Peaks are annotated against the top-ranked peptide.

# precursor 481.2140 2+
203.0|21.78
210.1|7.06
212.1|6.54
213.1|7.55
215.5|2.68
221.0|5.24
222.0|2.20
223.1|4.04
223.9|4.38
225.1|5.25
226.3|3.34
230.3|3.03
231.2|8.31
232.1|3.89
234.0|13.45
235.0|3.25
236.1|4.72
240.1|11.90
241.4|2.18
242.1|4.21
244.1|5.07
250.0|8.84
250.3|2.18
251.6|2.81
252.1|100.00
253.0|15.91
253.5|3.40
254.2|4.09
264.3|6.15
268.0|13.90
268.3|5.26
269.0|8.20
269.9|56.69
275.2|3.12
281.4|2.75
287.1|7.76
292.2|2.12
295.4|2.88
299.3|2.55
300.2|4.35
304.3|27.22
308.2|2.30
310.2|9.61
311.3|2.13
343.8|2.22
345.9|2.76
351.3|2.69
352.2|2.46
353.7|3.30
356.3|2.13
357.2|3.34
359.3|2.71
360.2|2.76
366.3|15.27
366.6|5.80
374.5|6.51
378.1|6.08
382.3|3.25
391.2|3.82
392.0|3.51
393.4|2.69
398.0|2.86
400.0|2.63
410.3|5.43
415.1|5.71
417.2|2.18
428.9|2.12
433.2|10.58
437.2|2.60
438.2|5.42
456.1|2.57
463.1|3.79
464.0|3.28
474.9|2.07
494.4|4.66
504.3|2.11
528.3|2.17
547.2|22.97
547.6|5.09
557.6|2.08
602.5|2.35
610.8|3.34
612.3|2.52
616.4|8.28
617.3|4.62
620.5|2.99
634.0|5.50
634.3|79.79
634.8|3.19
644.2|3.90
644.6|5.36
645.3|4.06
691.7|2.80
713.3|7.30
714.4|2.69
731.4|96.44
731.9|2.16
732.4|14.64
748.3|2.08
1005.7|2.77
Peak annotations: [(731.4, "y6"), (634.3, "y5"), (304.3, "y2"), (547.2, "y4"), (203.0, "a2"), (366.3, "y6(2+)"), (433.2, "y3"), (310.2, "b3-H2O"), (231.2, "b2"), (616.4, "y5-H2O"), (287.1, "y2-NH3"), (213.1, "b2-H2O"), (300.2, "a3")]
Sequence: ETPSNEER
Probability: 99%
Competing matches: none found
PTMs: none; Calculated mass: 960.4149 Da; Precursor mass error: -1.5 ppm; Matched intensity: 38%; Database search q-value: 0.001; Measured neutral mass: 960.413 Da

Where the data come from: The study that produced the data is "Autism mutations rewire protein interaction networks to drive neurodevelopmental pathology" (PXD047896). This sample is of Homo sapiens origin. The proteins were cleaved with trypsin. Fragmentation | HCD. Fragment tolerance: 0.5 m/z.